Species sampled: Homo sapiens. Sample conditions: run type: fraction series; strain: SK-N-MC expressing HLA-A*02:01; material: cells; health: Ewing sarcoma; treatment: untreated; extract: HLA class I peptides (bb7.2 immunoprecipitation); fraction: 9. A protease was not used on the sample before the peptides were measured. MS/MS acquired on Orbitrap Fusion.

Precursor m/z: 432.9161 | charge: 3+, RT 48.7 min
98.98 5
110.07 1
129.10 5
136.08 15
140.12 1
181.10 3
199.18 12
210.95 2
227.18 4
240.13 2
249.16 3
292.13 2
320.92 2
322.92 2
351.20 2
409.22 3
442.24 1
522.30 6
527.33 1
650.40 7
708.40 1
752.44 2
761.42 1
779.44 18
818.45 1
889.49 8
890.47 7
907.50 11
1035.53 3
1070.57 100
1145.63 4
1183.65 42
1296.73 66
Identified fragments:
y3 +RYA	409.22
y4 +I	522.30
y5 +K	650.40
y6 +E	779.44
y7 +Q	907.50
y8 +Y	1070.57
y9 +L	1183.65
b2 +LL	227.18
y6-H2O	761.42
y7-H2O	889.49
y7-NH3	890.47
a2	199.18
precursor	1296.73
int(YQ)	292.13
int(EKIR)	527.33
Imm-Y	136.08
Potential peptides:
1. LLYQEKIRYA (99%)
Bond coverage: 7 of 9; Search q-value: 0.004; Residues the ladder does not order: R8-A10